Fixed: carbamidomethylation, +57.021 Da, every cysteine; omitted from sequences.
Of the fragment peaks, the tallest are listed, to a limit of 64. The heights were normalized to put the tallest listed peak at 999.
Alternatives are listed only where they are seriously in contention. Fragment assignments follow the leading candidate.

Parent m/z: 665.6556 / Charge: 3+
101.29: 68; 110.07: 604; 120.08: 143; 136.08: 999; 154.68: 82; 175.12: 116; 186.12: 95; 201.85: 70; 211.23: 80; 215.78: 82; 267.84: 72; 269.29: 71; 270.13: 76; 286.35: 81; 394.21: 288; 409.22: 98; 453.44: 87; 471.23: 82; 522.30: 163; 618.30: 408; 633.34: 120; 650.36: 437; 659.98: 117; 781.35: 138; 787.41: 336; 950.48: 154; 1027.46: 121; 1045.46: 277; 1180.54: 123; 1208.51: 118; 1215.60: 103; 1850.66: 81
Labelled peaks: y1 at 175.12, y3 at 409.22, y4 at 522.30, y5 at 650.36, y6 at 787.41, y6(2+) at 394.21, y7 at 950.48, b4 at 471.23, b5 at 618.30, b6 at 781.35, b8 at 1045.46, b9 at 1208.51, y5-NH3 at 633.34, b8-H2O at 1027.46, a9 at 1180.54, p-NH3(3+) at 659.98, imm. H at 110.07, imm. F at 120.08, imm. Y at 136.08
Interpretation: RGEQFYYTYHQIYAR (firm, 99%)
Mods: none; Elemental formula: C93H127N25O25; Calculated monoisotopic mass: 1993.9435 Da; Explained intensity: 82%; Cleavages seen: 9 of 14; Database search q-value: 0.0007; Residues the ladder does not order: R1-Q4, Y7-T8, Y13-A14

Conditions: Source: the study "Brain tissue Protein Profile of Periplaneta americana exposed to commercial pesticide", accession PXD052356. The sample comes from Periplaneta americana. Proteome of brain tissue from American cockroaches killed by exposure to a commercial pesticide (Laxman Rekha) was profiled to identify proteins expressed under pesticide stress. A single pooled brain lysate from treated insects was analysed. Experimental condition: material: brain tissue; treatment: commercial pesticide (Laxman Rekha). Cleaved with trypsin. Instrument: Q Exactive, HCD.